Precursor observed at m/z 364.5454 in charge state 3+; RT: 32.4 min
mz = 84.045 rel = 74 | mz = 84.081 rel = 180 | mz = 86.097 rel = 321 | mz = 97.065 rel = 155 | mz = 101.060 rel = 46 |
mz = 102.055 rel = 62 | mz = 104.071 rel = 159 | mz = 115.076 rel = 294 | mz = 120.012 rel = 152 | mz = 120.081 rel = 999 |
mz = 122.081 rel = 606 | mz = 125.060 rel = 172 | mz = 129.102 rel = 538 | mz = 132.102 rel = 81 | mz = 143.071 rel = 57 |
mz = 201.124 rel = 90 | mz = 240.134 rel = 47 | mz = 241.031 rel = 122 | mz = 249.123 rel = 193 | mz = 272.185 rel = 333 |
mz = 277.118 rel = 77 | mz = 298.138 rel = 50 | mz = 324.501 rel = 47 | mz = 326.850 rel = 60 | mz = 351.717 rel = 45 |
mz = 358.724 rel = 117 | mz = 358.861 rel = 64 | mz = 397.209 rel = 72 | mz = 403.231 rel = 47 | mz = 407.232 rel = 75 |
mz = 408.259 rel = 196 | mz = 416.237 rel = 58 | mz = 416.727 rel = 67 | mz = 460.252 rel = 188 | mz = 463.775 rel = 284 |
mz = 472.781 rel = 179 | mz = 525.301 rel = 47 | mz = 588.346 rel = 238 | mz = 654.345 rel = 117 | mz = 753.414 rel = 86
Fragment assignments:
mz,ion
84.045,immonium E-H2O
84.081,immonium K-NH3
86.097,immonium L/I
102.055,immonium E
120.081,immonium F
132.102,y1
249.123,a2
277.118,b2
358.724,y6 2+
403.231,y3
408.259,y7 2+
460.252,y4
463.775,y8-H2O 2+
472.781,y8 2+
588.346,y5
Sequence: FEVKKGDRI
How sure: 99%
Modified residues: none
Precursor error: +0.8 ppm
Explained intensity: 48%
Bond coverage: 7 of 8
Species: Homo sapiens

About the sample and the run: The sample derives from Homo sapiens. These are peptides measured without any protease digest. Recorded with HCD fragmentation (instrument: Q Exactive).